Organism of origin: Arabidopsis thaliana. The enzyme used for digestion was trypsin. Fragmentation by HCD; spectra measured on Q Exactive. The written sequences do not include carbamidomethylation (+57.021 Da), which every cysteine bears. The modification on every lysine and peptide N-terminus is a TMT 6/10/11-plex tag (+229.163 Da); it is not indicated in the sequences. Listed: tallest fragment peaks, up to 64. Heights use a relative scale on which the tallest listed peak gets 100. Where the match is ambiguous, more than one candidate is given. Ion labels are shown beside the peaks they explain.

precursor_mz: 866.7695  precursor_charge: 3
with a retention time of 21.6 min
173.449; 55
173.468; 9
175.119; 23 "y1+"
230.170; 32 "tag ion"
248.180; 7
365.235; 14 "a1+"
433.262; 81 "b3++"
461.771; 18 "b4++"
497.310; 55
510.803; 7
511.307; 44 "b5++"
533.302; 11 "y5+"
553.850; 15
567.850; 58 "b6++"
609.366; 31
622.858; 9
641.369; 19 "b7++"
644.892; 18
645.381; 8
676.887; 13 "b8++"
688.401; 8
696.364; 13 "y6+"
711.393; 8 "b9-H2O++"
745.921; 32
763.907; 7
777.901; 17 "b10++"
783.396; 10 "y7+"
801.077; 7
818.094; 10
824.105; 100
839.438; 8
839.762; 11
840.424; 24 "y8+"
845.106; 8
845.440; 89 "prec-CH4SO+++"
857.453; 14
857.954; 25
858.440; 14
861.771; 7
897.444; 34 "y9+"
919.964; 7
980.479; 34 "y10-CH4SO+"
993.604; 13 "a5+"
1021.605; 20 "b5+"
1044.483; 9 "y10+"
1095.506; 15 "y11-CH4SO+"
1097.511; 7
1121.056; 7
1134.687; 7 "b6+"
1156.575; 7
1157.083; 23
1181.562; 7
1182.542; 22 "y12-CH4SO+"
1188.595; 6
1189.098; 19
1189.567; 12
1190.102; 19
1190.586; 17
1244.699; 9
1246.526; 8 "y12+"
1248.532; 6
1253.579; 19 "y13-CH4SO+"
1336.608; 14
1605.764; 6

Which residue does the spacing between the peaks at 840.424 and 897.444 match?
Taking the difference yields 57.020, in agreement with glycine (G), residue mass 57.021.

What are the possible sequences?
1. YKDGVLM(+15.99)ASDM(+15.99)GGSYGSTLR | 99%

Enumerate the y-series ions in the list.
y1, y5, y6, y7, y8, y9, y10 and y12.

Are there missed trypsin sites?
The sequence shows 1: after K2.

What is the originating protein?
Proteasome subunit beta type-4 (PBG1, Q7DLR9), residues 39 to 58.

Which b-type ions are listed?
b3, b4, b5, b6, b7, b8 and b10.